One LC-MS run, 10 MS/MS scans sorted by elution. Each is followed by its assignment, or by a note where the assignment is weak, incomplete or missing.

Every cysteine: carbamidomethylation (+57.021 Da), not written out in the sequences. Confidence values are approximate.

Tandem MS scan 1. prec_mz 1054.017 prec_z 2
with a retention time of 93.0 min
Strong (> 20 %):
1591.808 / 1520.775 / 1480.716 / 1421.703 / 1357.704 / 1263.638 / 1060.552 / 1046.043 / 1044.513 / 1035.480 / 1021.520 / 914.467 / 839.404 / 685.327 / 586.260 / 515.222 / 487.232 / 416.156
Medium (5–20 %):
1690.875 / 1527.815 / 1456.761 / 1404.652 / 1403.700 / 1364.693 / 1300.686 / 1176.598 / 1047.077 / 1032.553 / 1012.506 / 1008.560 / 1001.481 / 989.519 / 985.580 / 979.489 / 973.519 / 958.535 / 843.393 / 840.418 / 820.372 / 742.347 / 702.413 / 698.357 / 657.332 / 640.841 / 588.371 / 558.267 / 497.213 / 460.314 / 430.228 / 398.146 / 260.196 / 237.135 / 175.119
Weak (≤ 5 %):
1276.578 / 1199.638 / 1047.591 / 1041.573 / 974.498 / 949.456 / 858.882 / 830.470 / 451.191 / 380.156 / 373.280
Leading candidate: YDHVAVGTGTM(+15.99)QQNQSLIK at M+1 (confidence 99%)
Fragment ions: 237.14 = internal HV, 260.20 = y2, 373.28 = y3, 398.15 = b3-H2O, 416.16 = b3, 460.31 = y4, 487.23 = a4, 497.21 = b4-H2O, 515.22 = b4, 558.27 = a5, 586.26 = b5, 588.37 = y5, 657.33 = a6, 685.33 = b6, 702.41 = y6, 742.35 = b7, 830.47 = y7, 843.39 = b8, 858.88 = b16-NH3++, 914.47 = y17++, 958.54 = y8, 1001.48 = b10, 1021.52 = precursor-CH4SO++, 1041.57 = y9-CH4SO, 1044.51 = precursor-H2O++, 1199.64 = y11-CH4SO, 1263.64 = y11, 1276.58 = b12, 1300.69 = y12-CH4SO, 1357.70 = y13-CH4SO, 1364.69 = y12, 1403.70 = y13-H2O, 1404.65 = y13-NH3, 1421.70 = y13, 1520.78 = y14, 1527.82 = y15-CH4SO, 1591.81 = y15, 1690.88 = y16

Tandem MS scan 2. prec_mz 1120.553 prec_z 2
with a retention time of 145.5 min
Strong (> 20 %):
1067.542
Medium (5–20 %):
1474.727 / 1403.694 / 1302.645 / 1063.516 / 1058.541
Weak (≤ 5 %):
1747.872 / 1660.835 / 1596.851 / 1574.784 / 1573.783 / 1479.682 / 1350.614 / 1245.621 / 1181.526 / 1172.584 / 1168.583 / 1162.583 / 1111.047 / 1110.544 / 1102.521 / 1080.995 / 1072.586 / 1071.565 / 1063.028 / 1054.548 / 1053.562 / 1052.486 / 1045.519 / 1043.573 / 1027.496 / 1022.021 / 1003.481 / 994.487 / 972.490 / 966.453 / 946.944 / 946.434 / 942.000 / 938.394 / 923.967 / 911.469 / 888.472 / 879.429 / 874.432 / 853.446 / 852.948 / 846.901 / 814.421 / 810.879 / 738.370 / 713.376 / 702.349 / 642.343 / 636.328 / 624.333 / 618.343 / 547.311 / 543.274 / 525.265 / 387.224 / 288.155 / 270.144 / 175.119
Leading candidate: GGHQGSNYHLEAVQAAAAELSK at M+2 (confidence 60%)
Fragment ions: 547.31 = y5, 618.34 = y6, 642.34 = y13-NH3++, 810.88 = b16++, 888.47 = y9, 938.39 = b9, 946.43 = b19++, 946.94 = b19++ iso1, 1110.54 = precursor-H2O++, 1111.05 = precursor-NH3++, 1350.61 = b13

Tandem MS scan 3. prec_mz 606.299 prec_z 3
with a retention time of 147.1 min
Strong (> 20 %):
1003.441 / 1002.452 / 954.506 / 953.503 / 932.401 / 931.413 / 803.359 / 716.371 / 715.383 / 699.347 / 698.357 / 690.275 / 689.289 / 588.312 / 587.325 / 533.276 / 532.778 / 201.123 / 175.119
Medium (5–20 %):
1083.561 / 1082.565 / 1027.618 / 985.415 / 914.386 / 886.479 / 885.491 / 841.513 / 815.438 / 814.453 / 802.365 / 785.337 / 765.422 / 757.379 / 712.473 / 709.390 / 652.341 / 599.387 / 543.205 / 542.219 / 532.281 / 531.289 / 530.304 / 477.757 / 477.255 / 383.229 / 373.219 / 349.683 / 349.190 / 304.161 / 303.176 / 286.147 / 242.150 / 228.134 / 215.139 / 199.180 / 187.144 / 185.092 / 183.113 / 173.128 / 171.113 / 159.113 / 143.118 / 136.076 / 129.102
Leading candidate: FPSQN(+0.98)DLEAVQGNIQR (confidence 30%); FPSQNDLEAVQGN(+0.98)IQR (confidence 30%); FPSQ(+0.98)NDLEAVQGNIQR (confidence 15%); FPSQNDLEAVQGNIQ(+0.98)R (confidence 10%)
The peaks do not settle the modification site.
Fragment ions (first sequence): 175.12 = y1, 286.15 = y2-NH3, 303.18 = y2, 304.16 = a3, 349.68 = y6-NH3++, 530.30 = y4, 543.21 = internal PSQN(+0.98)D, 587.33 = y5, 690.28 = b6, 698.36 = y6-NH3, 715.38 = y6, 785.34 = b7-H2O, 803.36 = b7, 814.45 = y7, 885.49 = y8, 914.39 = b8-H2O, 932.40 = b8, 985.42 = b9-H2O, 1003.44 = b9

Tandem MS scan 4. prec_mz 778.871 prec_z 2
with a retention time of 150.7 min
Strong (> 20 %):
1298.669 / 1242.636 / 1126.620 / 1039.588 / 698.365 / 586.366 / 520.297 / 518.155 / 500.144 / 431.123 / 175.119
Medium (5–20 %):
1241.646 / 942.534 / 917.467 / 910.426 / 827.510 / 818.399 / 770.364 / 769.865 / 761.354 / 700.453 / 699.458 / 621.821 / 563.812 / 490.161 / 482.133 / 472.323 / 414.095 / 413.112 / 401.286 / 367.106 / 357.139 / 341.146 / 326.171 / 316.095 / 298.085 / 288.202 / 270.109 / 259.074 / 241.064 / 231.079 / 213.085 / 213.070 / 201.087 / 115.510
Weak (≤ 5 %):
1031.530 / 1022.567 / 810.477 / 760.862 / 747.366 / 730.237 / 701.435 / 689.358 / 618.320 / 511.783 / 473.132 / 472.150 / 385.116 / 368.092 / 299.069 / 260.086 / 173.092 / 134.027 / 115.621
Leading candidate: not identified

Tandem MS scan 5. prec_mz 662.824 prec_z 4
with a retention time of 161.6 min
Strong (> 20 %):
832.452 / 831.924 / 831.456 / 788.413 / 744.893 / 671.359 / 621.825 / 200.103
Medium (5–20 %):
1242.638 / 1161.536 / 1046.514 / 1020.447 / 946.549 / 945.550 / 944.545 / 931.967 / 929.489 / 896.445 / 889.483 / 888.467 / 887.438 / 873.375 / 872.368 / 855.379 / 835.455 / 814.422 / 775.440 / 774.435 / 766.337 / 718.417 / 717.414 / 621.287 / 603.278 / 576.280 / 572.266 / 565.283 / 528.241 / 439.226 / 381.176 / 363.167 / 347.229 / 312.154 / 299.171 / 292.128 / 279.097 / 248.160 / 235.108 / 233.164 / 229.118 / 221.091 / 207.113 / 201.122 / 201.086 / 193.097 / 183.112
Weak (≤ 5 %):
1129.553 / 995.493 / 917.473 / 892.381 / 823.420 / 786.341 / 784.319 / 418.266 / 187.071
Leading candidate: EVTSFGYAESSFVLNNRPEAAETK at M+2 (confidence 90%)
Fragment ions: 201.12 = a2, 229.12 = b2, 248.16 = y2, 292.13 = internal SFG, 312.15 = b3-H2O, 565.28 = y10++, 603.28 = b6-H2O, 621.29 = b6, 621.83 = y11++, 671.36 = y12++, 744.89 = y13++, 766.34 = b7-H2O, 788.41 = y14++, 831.92 = y15++, 855.38 = b8, 887.44 = y16-H2O++, 896.45 = y16++, 931.97 = y17++, 1129.55 = y10, 1242.64 = y11

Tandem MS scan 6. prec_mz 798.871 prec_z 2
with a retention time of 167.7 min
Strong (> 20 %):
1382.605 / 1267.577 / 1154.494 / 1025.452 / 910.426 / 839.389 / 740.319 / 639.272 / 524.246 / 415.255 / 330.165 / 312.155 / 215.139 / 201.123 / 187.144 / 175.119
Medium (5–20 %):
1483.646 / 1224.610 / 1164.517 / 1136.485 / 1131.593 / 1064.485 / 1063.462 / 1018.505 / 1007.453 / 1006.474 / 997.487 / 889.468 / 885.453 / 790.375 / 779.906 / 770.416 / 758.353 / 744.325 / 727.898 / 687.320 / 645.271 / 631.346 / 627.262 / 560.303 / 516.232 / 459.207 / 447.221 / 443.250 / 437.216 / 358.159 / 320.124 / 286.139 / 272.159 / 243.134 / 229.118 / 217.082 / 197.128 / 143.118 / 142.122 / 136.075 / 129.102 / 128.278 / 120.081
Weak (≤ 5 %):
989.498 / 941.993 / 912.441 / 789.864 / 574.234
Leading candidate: IN(+0.98)GFTGDMDELVER (confidence 55%)
Fragment ions: 120.08 = imm(F), 175.12 = y1, 201.12 = a2, 229.12 = b2, 286.14 = b3, 789.86 = precursor-H2O++, 1063.46 = y9, 1164.52 = y10, 1483.65 = y13

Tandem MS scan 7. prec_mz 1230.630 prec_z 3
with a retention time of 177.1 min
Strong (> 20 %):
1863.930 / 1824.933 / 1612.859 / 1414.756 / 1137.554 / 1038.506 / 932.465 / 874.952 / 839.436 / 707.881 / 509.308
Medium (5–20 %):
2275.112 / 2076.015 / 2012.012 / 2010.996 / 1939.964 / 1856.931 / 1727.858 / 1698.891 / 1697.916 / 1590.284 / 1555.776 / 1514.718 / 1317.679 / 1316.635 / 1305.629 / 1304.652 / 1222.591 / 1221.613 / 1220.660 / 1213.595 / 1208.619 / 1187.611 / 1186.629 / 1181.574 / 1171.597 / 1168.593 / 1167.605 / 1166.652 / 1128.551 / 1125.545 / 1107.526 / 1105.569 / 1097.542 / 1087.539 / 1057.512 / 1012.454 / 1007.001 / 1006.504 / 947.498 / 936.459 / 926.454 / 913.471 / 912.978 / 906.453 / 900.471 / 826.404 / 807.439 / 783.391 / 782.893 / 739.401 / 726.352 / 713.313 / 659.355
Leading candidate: DSERPEIVLQHM(+15.99)LIADPDPTPPPEGVSLEPPAPK at M+2 (confidence 90%)
Fragment ions: 509.31 = y5, 659.36 = y13++, 707.88 = y14++, 726.35 = b12++, 782.89 = b13++, 783.39 = b13++ iso1, 839.44 = b14++, 874.95 = b15++, 912.98 = y18++, 926.45 = b8, 932.47 = b16++, 1038.51 = b18++, 1128.55 = b20-H2O++, 1137.55 = b20++, 1167.61 = b10, 1208.62 = precursor-CH4SO+++, 1220.66 = y12, 1304.65 = b11, 1316.64 = y25-NH3++, 1414.76 = y14, 1590.28 = b29++, 1612.86 = y16, 1824.93 = y18, 1863.93 = b16, 1939.96 = y19, 2011.00 = y20, 2012.01 = b18-CH4SO, 2076.02 = b18

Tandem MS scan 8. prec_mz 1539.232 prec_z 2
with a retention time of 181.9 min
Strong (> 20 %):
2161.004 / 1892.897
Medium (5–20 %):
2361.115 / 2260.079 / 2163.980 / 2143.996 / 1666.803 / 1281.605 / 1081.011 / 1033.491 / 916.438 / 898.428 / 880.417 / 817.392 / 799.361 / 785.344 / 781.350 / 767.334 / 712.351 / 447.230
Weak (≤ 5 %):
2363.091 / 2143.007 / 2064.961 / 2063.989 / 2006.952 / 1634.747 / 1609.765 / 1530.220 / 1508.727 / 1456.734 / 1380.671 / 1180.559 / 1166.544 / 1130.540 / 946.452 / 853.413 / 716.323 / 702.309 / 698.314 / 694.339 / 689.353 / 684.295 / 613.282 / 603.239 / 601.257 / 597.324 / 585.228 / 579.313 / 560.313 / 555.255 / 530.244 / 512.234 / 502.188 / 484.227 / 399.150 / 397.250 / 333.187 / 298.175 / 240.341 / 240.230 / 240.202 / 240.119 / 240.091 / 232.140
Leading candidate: WDAETLTVPGNPEGTQVTFSEQEINTGR at M+1 (confidence 99%)
Fragment ions: 232.14 = y2, 298.18 = internal TVP, 333.19 = y3, 447.23 = y4, 502.19 = b4, 560.31 = y5, 585.23 = b5-H2O, 603.24 = b5, 689.35 = y6, 698.31 = b6-H2O, 716.32 = b6, 799.36 = b7-H2O, 898.43 = y16++, 916.44 = b8, 946.45 = y8, 1033.49 = y9, 1081.01 = y20++, 1130.54 = y21++, 1166.54 = b11-H2O, 1180.56 = y10, 1281.61 = b12, 1380.67 = y12, 1508.73 = y13, 1530.22 = precursor-NH3++, 1609.77 = y14, 1666.80 = y15, 1892.90 = y17, 2006.95 = y18, 2143.01 = y20-H2O, 2144.00 = y20-NH3, 2161.00 = y20, 2361.12 = y22

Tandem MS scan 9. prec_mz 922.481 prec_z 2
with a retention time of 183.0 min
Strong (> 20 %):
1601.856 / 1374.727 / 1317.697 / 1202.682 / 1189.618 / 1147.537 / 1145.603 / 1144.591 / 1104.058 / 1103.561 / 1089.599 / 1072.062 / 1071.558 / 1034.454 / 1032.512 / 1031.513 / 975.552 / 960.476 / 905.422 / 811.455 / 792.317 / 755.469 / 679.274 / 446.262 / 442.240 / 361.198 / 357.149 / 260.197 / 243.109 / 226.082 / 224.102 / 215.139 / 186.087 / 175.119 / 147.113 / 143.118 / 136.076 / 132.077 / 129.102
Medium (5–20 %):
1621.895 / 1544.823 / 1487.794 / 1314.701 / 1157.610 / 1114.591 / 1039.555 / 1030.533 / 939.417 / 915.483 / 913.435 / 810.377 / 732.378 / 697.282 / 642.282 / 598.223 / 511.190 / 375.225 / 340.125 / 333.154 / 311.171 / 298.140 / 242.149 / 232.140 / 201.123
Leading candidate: unidentified

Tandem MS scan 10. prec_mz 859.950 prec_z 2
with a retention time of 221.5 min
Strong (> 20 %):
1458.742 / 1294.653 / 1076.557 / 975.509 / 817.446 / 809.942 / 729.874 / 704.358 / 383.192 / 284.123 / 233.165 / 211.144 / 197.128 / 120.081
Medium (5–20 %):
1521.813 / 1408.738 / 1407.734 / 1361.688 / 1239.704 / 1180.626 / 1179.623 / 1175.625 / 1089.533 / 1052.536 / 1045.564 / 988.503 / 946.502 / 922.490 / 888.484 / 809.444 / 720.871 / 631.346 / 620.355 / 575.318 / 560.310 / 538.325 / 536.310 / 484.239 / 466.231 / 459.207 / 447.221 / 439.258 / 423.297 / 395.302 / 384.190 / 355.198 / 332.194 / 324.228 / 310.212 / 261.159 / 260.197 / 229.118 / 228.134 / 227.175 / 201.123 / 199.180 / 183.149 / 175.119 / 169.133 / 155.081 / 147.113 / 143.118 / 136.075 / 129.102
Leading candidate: FLPGEVTSAIETS(+27.99)LAR (confidence 55%); FLPGEVTSAIET(+27.99)SLAR (confidence 35%)
The peaks do not settle the modification site.
Fragment ions (first sequence): 120.08 = imm(F), 175.12 = y1, 233.17 = a2, 261.16 = b2, 284.12 = internal PGE, 383.19 = internal PGEV, 459.21 = internal IETS(+27.99), 484.24 = internal PGEVT, 575.32 = y5, 704.36 = y6, 720.87 = y14-H2O++, 729.87 = y14++, 817.45 = y7, 888.48 = y8, 975.51 = y9, 1076.56 = y10, 1175.63 = y11, 1361.69 = y13, 1458.74 = y14

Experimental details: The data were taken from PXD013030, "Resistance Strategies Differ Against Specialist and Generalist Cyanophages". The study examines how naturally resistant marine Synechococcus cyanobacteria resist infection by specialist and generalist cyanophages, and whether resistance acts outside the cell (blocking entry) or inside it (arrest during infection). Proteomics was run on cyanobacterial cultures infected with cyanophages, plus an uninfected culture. The sample: organism: Synechococcus; treatment: cyanophage infection. Proteolysis: trypsin. Instrument used: Q Exactive. Fragmentation used: HCD.